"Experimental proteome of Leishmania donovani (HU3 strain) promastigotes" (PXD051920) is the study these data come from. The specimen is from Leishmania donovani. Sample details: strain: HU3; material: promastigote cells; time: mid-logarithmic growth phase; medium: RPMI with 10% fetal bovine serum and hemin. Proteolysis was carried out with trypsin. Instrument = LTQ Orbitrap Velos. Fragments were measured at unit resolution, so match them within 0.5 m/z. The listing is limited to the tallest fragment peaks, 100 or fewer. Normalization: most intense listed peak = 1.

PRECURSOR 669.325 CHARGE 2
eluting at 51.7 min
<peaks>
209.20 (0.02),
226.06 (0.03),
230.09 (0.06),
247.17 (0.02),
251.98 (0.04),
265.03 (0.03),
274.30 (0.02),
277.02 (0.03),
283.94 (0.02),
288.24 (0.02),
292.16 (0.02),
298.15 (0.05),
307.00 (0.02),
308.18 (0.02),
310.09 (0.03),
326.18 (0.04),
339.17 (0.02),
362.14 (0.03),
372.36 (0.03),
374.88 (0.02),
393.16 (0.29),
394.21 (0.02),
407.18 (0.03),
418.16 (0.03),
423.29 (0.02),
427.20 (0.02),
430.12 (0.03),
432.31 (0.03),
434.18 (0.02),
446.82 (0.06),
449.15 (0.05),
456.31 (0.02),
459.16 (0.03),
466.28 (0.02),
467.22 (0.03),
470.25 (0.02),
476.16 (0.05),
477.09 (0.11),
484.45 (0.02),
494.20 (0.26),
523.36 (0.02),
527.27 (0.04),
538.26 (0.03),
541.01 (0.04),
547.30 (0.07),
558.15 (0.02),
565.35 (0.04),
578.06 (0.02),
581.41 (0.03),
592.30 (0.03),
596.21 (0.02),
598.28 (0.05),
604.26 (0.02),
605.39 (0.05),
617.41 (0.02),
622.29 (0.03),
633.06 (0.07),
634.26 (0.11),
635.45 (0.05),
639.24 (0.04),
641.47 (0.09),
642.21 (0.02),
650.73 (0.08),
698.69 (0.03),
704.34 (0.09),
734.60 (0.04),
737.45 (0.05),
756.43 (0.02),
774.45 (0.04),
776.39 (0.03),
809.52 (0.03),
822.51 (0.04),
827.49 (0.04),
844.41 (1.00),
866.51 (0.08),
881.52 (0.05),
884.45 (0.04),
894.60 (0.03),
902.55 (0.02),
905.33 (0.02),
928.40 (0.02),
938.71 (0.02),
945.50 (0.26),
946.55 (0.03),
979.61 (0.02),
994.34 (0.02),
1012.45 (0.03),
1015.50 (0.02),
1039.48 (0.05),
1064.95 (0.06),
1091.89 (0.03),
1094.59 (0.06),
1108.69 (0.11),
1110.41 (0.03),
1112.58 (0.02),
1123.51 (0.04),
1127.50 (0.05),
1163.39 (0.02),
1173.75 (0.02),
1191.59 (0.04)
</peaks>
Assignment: NDYTPISGANGTK
ID confidence: secure, 99%
Modified residues: none
Molecular formula: C56H88N16O22
Calculated monoisotopic mass: 1336.6259 Da
Matched intensity: 49%
Cleavages seen: 6 of 12
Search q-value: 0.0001
Measured neutral mass: 1336.635 Da
Order not fixed by the main ion series: N1-D2, P5-I6, G8-T12
Annotation: y6+ (547.30); y7+ (634.26); y9+ (844.41); y10+ (945.50); y11+ (1108.69); b2+ (230.09); b3+ (393.16); b4+ (494.20); b6+ (704.34); b12+ (1191.59); b4-H2O+ (476.16); b4-NH3+ (477.09); b10-H2O+ (1015.50); a4+ (466.28); b3+ M+1 (394.21); y7+ M+1 (635.45); y10+ M+1 (946.55)